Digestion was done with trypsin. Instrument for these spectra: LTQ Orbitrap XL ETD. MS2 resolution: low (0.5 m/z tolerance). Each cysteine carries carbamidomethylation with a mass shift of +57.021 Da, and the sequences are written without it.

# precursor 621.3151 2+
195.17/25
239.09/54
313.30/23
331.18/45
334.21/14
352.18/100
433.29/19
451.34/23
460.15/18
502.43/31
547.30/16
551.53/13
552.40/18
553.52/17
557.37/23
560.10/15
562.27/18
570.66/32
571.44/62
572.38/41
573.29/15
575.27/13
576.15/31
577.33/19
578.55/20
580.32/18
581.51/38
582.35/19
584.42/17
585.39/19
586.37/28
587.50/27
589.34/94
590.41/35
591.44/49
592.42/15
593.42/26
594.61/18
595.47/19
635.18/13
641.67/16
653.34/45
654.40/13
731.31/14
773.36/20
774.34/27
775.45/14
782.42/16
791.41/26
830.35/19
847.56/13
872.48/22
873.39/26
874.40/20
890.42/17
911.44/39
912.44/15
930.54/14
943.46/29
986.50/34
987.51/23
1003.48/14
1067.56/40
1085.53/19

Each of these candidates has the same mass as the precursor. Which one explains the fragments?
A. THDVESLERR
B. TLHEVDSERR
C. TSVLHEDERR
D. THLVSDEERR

Candidate D. Matched b and y ions stand at 11 for A, 10 for B, 9 for C and 15 for D.

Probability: 99%
Ions assigned:
- y2+, 331.18
- y3+, 460.15
- y4+, 589.34
- y6+, 791.41
- y7+, 890.42
- y8+, 1003.48
- y8++, 502.43
- y9++, 570.66
- b2+, 239.09
- b3+, 352.18
- b4+, 451.34
- b6+, 653.34
- b7+, 782.42
- b8+, 911.44
- b9+, 1067.56
- y2-H2O+, 313.30
- y6-H2O+, 773.36
- y6-NH3+, 774.34
- y7-H2O+, 872.48
- y7-NH3+, 873.39
- b3-H2O+, 334.21
- b4-H2O+, 433.29
- y4+ isotope, 590.41
- b6+ isotope, 654.40
- y6-NH3+ isotope, 775.45
- b8+ isotope, 912.44